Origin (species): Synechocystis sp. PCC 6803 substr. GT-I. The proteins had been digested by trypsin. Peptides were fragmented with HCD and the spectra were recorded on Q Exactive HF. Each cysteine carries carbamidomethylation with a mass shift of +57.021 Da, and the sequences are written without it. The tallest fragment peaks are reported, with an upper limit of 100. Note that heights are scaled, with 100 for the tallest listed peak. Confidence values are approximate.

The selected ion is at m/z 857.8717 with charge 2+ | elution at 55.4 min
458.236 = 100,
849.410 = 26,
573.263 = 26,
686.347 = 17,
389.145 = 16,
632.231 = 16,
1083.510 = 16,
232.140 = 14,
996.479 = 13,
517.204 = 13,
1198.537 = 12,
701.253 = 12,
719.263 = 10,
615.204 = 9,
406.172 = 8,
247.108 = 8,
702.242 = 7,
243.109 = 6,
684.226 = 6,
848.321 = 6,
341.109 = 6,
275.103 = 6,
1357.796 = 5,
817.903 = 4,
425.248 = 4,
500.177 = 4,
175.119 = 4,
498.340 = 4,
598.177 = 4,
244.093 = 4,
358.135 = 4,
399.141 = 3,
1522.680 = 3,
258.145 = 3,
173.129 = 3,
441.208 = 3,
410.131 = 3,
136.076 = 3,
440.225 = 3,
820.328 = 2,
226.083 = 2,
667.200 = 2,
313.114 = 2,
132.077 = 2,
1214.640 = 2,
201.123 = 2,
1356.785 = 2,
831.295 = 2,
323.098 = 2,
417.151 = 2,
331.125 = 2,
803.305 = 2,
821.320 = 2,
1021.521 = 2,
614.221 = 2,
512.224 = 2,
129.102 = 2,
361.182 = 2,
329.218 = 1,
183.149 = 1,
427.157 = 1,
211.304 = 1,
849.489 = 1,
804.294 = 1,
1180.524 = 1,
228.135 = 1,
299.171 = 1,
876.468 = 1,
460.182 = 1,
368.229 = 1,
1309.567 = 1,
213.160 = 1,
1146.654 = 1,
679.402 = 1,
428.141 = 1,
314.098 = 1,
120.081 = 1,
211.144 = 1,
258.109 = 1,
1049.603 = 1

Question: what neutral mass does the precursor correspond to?
Multiplying (m/z − 1.00728) by 2 gives a neutral mass of 1713.729 Da.

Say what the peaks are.
175.119 = y1; 232.140 = y2; 361.182 = y3; 458.236 = y4; 573.263 = y5; 686.347 = y6; 849.410 = y7; 996.479 = y8; 1083.510 = y9; 1198.537 = y10; 275.103 = b2; 389.145 = b3; 517.204 = b4; 632.231 = b5; 719.263 = b6; 440.225 = y4-H2O; 441.208 = y4-NH3; 1180.524 = y10-H2O; 1309.567 = y11-NH3; 500.177 = b4-NH3; 614.221 = b5-H2O; 615.204 = b5-NH3; 701.253 = b6-H2O; 702.242 = b6-NH3; 848.321 = b7-H2O; 247.108 = a2; 243.109 = internal NQ; 244.093 = internal QD; 313.114 = internal QDS-H2O; 331.125 = internal QDS; 358.135 = internal NQD; 406.172 = internal YNQ; 120.081 = imm. F; 136.076 = imm. Y

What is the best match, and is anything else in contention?
[Gln->pyro-Glu]-QYNQDSFYLDPEGR
Confidence: very high, 99%
Close rivals: none found

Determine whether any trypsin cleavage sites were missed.
Count: 0.